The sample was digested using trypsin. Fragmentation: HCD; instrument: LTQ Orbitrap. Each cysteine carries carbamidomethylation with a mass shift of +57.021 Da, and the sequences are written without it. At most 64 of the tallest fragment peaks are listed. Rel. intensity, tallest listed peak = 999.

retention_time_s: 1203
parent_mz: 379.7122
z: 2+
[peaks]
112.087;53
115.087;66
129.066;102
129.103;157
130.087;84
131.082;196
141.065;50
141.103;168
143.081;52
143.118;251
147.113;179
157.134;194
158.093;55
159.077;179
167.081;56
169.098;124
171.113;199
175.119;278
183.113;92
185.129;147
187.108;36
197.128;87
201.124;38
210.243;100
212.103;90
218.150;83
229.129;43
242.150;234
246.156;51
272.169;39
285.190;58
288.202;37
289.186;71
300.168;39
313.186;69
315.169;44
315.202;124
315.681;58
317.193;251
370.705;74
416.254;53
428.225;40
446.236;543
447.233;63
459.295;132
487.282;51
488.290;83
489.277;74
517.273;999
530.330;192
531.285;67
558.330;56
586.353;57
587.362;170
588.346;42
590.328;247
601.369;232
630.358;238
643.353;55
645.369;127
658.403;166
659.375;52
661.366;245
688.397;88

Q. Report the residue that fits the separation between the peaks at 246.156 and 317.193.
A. The separation is 71.037, consistent with alanine (A) at residue mass 71.037.

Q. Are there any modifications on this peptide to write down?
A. Negative.

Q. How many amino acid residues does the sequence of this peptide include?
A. A total of 8 residues.

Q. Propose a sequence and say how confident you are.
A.
1. GALAEAAR, probability 0.99

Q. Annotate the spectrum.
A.
immonium R-NH3	112.087
b2	129.066
y1-NH3	158.093
y1	175.119
y2-NH3	229.129
b3	242.150
y2	246.156
a4	285.190
y3-NH3	300.168
b4	313.186
y6 2+	315.681
y3	317.193
prec-H2O 2+	370.705
y4-H2O	428.225
y4	446.236
y5	517.273
y6	630.358
Probable second peptide in the scan: ASAAGLAAK, charge 2, m/z 380.22; its peaks: y1 147.113, b2 159.077, y2 218.150, y3 289.186, y5 459.295, y6 530.330, y7 601.369, y8 688.397